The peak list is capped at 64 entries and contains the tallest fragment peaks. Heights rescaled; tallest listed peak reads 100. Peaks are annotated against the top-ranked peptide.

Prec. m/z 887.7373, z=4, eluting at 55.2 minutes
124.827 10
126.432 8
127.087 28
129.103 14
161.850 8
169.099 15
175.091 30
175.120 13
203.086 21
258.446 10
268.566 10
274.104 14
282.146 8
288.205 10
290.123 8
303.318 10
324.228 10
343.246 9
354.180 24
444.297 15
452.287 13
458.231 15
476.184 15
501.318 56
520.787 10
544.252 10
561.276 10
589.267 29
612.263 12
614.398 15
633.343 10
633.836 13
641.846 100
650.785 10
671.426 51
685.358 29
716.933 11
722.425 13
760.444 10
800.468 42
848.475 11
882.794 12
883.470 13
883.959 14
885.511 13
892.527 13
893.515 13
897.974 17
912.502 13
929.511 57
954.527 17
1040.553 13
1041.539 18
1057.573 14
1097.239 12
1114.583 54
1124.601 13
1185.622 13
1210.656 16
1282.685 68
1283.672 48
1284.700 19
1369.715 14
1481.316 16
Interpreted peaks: {"y13++": 641.846, "y13+": 1282.685, "y9+": 929.511, "y5+": 501.318, "y11+": 1114.583, "y7+": 671.426, "y8+": 800.468, "a2+": 175.091, "y14++": 685.358, "b6+": 589.267, "PAGQ internal": 354.180, "b2+": 203.086, "b18++": 897.974, "b19++": 954.527, "y25-NH3++": 1210.656, "b5+": 476.184, "y6+": 614.398, "PA internal": 169.099, "y4+": 444.297, "SGE internal": 274.104, "y14+": 1369.715, "y10+": 1057.573, "b10+": 1040.553, "y12+": 1185.622, "p-NH3++++": 883.470, "b9+": 912.502, "PLLQ internal": 452.287, "y1+": 175.120, "b23-H2O++": 1124.601, "PAGQEE internal": 612.263, "y2+": 288.205, "a6+": 561.276, "LPL internal": 324.228, "b3+": 290.123}
Match: AMSGELPLLQAAQAVGKELLSASPAGQEEGLGGVLR
ID confidence: probable, 90%
Modified residues: none
Formula: C153H259N43O51S
Calculated mass: 3546.8716 Da
Error: +13.7 ppm
Share of listed intensity explained: 68%
Bonds covered: 21 of 35
Species: Acididesulfobacillus acetoxydans
Precursor neutral mass: 3546.920 Da

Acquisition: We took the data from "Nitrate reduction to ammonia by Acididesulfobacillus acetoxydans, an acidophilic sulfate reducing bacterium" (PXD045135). The sample was obtained from Acididesulfobacillus acetoxydans. Sample conditions: strain: DSM 29876; material: cells; medium: anoxic basal medium with glycerol and yeast extract; time: mid-exponential phase; treatment: nitrate as electron acceptor (20 mM nitrate). Proteins were digested with trypsin. Run on Orbitrap Exploris 480, fragmented with HCD.